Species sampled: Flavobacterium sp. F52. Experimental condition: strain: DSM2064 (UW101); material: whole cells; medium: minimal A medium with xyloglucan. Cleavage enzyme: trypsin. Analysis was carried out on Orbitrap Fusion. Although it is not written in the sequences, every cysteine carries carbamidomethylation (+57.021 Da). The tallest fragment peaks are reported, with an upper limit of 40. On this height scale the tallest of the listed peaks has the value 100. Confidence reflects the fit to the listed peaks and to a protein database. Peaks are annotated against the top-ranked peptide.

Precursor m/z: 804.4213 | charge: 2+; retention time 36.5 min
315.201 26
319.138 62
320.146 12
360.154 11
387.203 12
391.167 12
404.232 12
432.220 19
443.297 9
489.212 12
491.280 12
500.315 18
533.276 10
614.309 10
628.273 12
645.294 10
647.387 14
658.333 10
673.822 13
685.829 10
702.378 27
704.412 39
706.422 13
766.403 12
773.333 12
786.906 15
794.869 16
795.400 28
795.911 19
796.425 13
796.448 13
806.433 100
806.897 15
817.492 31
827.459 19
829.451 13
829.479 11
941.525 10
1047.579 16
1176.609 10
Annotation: 315.201: y3, 443.297: y4, 500.315: y5, 647.387: y6, 704.412: y7, 817.492: y8, 1047.579: y10, 1176.609: y11, 702.378: y13²⁺, 319.138: b3, 432.220: b4, 645.294: b6-NH3, 773.333: b7-H2O, 795.911: precursor-NH3²⁺
Suggested sequence: GFNIETELGFGKPAK
Estimated confidence: 0.99
Lower-ranked matches: nothing close
Modified residues: none | Formula: C74H114N18O22 | Precursor error: -4.6 ppm | Share of listed intensity explained: 42% | Backbone bonds with an ion: 10 of 14 | Precursor neutral mass: 1606.828 Da